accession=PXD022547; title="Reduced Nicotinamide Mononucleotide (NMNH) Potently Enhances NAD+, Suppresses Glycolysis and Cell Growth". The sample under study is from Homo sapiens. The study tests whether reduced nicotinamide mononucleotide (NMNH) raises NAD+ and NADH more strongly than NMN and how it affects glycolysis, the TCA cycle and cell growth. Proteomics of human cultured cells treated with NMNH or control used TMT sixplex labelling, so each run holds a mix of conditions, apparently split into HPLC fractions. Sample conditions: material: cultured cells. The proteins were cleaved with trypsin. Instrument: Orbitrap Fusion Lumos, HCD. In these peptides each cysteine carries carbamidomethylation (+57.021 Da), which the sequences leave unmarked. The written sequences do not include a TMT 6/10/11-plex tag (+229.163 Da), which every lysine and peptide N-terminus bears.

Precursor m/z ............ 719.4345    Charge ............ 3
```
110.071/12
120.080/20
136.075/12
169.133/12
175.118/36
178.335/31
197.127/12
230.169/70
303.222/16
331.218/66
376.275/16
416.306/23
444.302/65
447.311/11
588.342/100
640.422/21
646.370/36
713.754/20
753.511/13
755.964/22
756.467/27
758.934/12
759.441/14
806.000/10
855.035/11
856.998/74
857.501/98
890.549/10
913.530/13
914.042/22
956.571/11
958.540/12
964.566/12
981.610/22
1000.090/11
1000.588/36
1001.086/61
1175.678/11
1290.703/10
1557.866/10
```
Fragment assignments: 175.118 -> y1 +R, 646.370 -> y6, 1175.678 -> y9 +GKD, 588.342 -> y9 2+, 1290.703 -> y10 +D, 758.934 -> y12 2+ +IL, 856.998 -> y14 2+ +PV, 913.530 -> y15 2+ +I, 331.218 -> b1 +T, 444.302 -> b2 +I, 640.422 -> b4 +PV, 753.511 -> b5 +I, 981.610 -> b7 +LD, 755.964 -> b10 2+ +GKD, 855.035 -> b12 2+ +VV, 890.549 -> b13 2+ +A, 303.222 -> a1, 416.306 -> a2, 713.754 -> p-NH3 3+, 169.133 -> internal PV-CO, 197.127 -> internal PV, 230.169 -> cleaved tag, 756.467 -> b10 2+ iso1, 759.441 -> y12 2+ iso1, 857.501 -> y14 2+ iso1
Shortlist:
#1 TIPVILDGKDVVAMAR 0.99
Modifications: only the fixed ones; Matched intensity: 74%; Source protein: ATP-dependent RNA helicase DDX54 (DDX54, Q8TDD1); Residues: 126-141; Species: Homo sapiens